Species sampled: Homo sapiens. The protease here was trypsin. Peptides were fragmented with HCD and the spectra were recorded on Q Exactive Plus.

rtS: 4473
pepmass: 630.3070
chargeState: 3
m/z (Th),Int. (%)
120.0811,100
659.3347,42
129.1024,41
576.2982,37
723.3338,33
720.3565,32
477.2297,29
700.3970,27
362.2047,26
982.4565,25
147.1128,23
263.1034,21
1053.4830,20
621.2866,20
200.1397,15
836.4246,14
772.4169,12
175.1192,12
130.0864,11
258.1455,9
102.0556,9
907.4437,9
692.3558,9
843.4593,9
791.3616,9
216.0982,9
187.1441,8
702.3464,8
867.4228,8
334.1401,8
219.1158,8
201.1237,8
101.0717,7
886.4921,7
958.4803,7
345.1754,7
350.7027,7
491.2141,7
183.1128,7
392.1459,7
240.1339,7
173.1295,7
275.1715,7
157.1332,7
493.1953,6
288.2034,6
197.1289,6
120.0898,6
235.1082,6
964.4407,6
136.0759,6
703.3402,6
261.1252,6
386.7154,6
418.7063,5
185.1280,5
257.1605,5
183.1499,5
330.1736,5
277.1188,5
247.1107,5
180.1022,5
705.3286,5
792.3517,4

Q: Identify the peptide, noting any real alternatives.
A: KTDFEVFDALM(+15.99)VDSQK, confident

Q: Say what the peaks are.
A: 101.07 = immonium Q, 102.06 = immonium E, 120.08 = immonium F, 129.10 = y1-H2O, 130.09 = y1-NH3, 147.11 = y1, 157.13 = internal-AL-CO, 185.13 = internal-AL, 216.10 = internal-SQ, 219.12 = internal-M(+15.99)V-CO, 235.11 = internal-DF-CO, 247.11 = internal-M(+15.99)V, 257.16 = y2-H2O, 258.15 = y2-NH3, 261.13 = internal-LM(+15.99), 263.10 = internal-DF, 275.17 = y2, 277.12 = internal-FE, 334.14 = internal-FDA, 345.18 = b3, 362.20 = y3, 392.15 = internal-DFE, 477.23 = y4, 491.21 = internal-DFEV, 493.20 = internal-TDFE, 576.30 = y5, 621.29 = b5, 659.33 = y6-CH4SO, 692.36 = a6, 702.35 = b6-H2O, 705.33 = y6-H2O, 720.36 = b6, 723.33 = y6, 772.42 = y7-CH4SO, 836.42 = y7, 843.46 = y8-CH4SO, 867.42 = b7, 958.48 = y9-CH4SO, 964.44 = b8-H2O, 982.46 = b8, 1053.48 = b9

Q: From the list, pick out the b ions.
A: b3, b5, b6, b7, b8 and b9.

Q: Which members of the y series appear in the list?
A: y1, y2, y3, y4, y5, y6 and y7.